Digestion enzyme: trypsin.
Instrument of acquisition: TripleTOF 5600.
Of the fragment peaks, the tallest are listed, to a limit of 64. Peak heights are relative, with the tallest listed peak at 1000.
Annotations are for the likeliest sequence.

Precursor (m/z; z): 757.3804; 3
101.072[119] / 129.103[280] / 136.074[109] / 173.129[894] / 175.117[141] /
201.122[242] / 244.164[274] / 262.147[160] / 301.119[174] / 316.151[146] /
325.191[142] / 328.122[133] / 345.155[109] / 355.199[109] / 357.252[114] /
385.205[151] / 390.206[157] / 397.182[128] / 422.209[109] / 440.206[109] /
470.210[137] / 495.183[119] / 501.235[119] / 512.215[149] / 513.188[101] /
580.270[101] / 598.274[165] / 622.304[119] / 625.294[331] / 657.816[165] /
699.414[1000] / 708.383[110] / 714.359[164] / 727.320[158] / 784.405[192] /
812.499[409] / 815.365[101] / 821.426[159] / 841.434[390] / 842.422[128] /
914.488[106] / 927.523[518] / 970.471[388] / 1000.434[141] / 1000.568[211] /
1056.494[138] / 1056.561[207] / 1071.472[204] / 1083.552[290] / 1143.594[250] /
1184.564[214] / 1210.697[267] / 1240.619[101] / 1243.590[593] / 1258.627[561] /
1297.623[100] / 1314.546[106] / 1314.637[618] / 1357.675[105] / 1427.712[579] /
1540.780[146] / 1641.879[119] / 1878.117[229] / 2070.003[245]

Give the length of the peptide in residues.
Length: 20 residues.

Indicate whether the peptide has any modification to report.
Yes, list carbamidomethylation on C11.

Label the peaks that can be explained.
101.072: Imm-Q | 129.103: y1-H2O | 173.129: a2 | 201.122: b2 | 244.164: y2 | 316.151: b3 | 355.199: y3-NH3 | 501.235: b5 | 622.304: y10^2+ | 657.816: y11^2+ | 714.359: y12^2+ | 784.405: y6 | 821.426: y14^2+ | 841.434: y7 | 970.471: y8 | 1083.552: y9 | 1243.590: y10 | 1297.623: y11-NH3 | 1314.637: y11 | 1427.712: y12 | 1540.780: y13 | 2070.003: y18

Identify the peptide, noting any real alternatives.
TVDGQQTIIAC[Carbamidomethyl]IEGHQFQPK (99%)

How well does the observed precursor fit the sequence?
The error is +1.4 ppm relative to the theoretical m/z of 757.3793.

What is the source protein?
F-actin-capping protein subunit alpha (LOC109065729, A0A8C1SFW9), residues 147 to 166; number of other genes with the same peptide: 1.

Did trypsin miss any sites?
Count: 0.